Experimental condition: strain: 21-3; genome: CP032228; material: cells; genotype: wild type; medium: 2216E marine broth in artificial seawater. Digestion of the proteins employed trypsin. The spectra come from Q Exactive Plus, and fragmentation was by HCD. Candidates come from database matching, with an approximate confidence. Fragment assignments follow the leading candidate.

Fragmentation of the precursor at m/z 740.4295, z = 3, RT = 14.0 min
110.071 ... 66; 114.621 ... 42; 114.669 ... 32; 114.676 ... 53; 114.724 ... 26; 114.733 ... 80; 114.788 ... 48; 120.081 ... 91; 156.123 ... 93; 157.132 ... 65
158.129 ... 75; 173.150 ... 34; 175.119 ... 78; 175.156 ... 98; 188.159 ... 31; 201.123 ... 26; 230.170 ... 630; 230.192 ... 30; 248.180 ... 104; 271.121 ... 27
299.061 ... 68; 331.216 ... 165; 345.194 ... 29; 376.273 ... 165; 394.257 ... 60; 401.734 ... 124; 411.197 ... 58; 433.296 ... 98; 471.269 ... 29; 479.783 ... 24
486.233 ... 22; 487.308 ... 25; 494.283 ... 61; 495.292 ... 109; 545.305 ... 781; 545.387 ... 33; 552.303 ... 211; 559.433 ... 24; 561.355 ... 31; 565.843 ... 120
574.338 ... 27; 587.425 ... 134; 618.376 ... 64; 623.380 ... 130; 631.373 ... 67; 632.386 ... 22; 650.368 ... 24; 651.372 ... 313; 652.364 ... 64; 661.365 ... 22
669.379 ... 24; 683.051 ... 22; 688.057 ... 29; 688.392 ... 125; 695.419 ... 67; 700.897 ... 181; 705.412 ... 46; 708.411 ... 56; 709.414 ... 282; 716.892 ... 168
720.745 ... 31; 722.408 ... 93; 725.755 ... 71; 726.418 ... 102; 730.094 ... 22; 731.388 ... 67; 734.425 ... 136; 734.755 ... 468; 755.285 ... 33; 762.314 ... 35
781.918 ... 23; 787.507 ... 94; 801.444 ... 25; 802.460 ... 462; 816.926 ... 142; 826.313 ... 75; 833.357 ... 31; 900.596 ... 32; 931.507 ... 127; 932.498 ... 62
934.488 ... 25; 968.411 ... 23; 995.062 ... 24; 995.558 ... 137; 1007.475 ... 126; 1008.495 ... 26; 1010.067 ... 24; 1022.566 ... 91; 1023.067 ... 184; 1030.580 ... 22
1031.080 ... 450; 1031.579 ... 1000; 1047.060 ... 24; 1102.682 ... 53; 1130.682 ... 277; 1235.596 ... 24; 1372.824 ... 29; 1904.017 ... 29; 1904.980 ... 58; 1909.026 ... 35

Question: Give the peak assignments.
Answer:
- y(1)+, 376.273
- y(2)+, 433.296
- y(3)+, 561.355
- y(4)+, 618.376
- y(5)+, 705.412
- y(6)+, 802.460
- y(6)++, 401.734
- y(7)++, 479.783
- y(8)++, 545.305
- y(11)++, 716.892
- y(13)++, 816.926
- b(1)+, 587.425
- b(3)+, 787.507
- b(3)++, 394.257
- b(4)+, 900.596
- b(6)+, 1130.682
- b(6)++, 565.843
- b(8)++, 709.414
- y(7)-NH3++, 471.269
- b(8)-NH3++, 700.897
- a(1)+, 559.433
- a(6)+, 1102.682
- precursor-H2O+++, 734.425
- precursor-NH3+++, 734.755
- intact tag, 230.170

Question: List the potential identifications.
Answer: (tmt)-K(tmt)AELTEMRPSGQGK(tmt) (0.99)

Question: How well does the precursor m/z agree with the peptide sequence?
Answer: m/z calculated: 740.4310. Resulting error: -2.0 ppm.